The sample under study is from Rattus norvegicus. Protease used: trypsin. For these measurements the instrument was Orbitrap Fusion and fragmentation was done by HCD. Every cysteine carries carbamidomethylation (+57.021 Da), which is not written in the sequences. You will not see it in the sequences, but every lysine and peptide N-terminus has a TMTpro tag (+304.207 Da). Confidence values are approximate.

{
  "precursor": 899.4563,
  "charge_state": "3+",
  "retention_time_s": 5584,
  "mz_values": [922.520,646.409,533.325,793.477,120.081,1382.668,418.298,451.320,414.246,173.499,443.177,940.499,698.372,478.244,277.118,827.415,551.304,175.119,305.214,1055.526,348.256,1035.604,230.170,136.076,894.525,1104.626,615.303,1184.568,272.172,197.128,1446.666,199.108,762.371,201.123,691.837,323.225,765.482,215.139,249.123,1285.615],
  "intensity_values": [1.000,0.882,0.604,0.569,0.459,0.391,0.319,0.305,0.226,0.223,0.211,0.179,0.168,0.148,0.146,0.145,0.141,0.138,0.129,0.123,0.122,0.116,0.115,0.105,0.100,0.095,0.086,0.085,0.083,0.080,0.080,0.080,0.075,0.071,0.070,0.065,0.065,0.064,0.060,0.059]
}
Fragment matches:
- y1 +R, 175.12
- y4 +GVM[Oxidation], 478.24
- y5 +H, 615.30
- y6 +F, 762.37
- y12, 1446.67
- b1 +L, 418.30
- b2 +D, 533.33
- b3 +L, 646.41
- b4 +F, 793.48
- b5 +E, 922.52
- b6 +I, 1035.60
- y4-CH4SO, 414.25
- y5-CH4SO, 551.30
- y6-CH4SO, 698.37
- y7-CH4SO, 827.42
- y8-CH4SO, 940.50
- y9-CH4SO, 1055.53
- y10-CH4SO, 1184.57
- y11-CH4SO, 1285.62
- y12-CH4SO, 1382.67
- b7-H2O, 1104.63
- a4, 765.48
- a5, 894.53
- int. PT, 199.11
- int. IS, 201.12
- int. FE-CO, 249.12
- int. FE, 277.12
- int. PTED, 443.18
- imm(F), 120.08
- tag ion, 305.21
Peptide candidates:
1) LDLFEISQPTEDLEFHGVM[Oxidation]R - almost certain
Modifications: oxidation on M19
Formula: C114[13C]7H187N27[15N]2O38S
Precursor mass error: -0.6 ppm
Bonds covered: 11 of 19
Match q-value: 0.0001
From protein: Afadin (Afdn, O35889)
Protein positions: 25-44
Order taken from the database: S7-Q8, P9-E14, G17-M19